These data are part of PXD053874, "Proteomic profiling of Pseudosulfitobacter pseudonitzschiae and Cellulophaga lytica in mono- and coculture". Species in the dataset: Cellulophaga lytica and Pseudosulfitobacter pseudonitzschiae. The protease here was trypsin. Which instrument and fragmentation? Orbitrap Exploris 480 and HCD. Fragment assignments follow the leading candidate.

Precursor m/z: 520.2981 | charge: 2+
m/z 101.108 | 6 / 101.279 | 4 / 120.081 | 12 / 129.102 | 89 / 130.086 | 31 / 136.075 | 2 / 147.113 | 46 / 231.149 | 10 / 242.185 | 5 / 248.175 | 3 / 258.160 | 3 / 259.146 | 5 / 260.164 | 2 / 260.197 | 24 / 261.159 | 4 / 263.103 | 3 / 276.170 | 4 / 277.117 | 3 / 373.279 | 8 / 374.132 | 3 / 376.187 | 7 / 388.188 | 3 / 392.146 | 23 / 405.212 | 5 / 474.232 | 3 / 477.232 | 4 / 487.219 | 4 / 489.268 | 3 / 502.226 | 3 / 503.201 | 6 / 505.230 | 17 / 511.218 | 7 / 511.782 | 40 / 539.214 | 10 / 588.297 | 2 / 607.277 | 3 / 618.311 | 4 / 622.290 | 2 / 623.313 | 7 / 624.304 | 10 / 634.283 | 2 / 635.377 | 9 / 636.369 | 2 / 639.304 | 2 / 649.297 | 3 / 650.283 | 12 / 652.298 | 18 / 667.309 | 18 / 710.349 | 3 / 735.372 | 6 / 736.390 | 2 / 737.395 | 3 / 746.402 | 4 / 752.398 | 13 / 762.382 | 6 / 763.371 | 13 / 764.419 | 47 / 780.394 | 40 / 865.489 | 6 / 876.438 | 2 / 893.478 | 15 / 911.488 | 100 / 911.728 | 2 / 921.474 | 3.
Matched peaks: 147.113 = y_1 | 260.197 = y_2 | 373.279 = y_3 | 635.377 = y_5 | 764.419 = y_6 | 911.488 = y_7 | 276.170 = b_2 | 405.212 = b_3 | 667.309 = b_5 | 780.394 = b_6 | 893.478 = b_7 | 129.102 = y_1-H2O | 130.086 = y_1-NH3 | 242.185 = y_2-H2O | 746.402 = y_6-H2O | 258.160 = b_2-H2O | 259.146 = b_2-NH3 | 388.188 = b_3-NH3 | 502.226 = b_4-H2O | 649.297 = b_5-H2O | 650.283 = b_5-NH3 | 762.382 = b_6-H2O | 763.371 = b_6-NH3 | 101.108 = a_1 | 248.175 = a_2 | 752.398 = a_6 | 511.782 = precursor-NH3^2 | 261.159 = int FL | 263.103 = int DF | 277.117 = int FE | 374.132 = int FED-H2O | 376.187 = int DFL | 392.146 = int FED | 489.268 = int DFLI | 505.230 = int EDFL | 539.214 = int FEDF | 120.081 = immonium F
Putative peptide: KFEDFLIK
Confidence: very high
Modified residues: none
Calculated monoisotopic mass: 1038.5750 Da
Error: +6.4 ppm
From protein: Small ribosomal subunit protein bS6 (rpsF, F0RHN7)
Protein positions: 25-32
Protein's organism: Cellulophaga lytica
Observed mass: 1038.582 Da
Order taken from the database: D4-F5